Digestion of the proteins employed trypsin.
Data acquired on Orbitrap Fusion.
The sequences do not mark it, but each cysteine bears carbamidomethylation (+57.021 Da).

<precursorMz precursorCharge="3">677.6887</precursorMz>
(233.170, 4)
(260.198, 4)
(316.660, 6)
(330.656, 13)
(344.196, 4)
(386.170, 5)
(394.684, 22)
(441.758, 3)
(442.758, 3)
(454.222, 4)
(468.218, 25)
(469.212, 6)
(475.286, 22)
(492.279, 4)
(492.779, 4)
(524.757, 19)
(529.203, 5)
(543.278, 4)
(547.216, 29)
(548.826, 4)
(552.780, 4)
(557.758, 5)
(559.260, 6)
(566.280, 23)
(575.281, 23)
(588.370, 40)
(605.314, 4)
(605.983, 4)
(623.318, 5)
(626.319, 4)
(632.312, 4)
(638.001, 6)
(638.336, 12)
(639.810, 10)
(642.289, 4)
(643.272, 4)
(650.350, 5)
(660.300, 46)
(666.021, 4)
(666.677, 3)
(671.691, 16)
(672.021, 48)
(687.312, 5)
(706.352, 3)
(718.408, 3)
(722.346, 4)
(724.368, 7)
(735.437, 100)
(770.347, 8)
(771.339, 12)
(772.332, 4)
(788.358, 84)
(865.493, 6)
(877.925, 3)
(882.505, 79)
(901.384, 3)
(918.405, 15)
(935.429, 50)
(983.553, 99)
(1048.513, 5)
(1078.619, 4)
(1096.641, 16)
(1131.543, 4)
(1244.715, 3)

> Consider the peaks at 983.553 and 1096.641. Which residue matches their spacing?
A residue mass of 113.084, that of leucine or isoleucine (L/I), matches the observed gap of 113.088.

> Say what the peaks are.
260.198 -> y2; 475.286 -> y4; 588.370 -> y5; 735.437 -> y6; 882.505 -> y7; 441.758 -> y7(2+); 983.553 -> y8; 492.279 -> y8(2+); 1096.641 -> y9; 548.826 -> y9(2+); 547.216 -> b5; 660.300 -> b6; 788.358 -> b7; 935.429 -> b8; 1048.513 -> b9; 718.408 -> y6-17; 1078.619 -> y9-18; 529.203 -> b5-18; 642.289 -> b6-18; 643.272 -> b6-17; 770.347 -> b7-18; 771.339 -> b7-17; 918.405 -> b8-17; 1131.543 -> b10-18; 671.691 -> p-18(3+); 672.021 -> p-17(3+); 687.312 -> int(PM[+15.9949]SNLQ); 492.779 -> y8(2+) M+1

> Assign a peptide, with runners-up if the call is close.
- TPM[+15.9949]SNLQFLTFFINTIK (confidence 98%)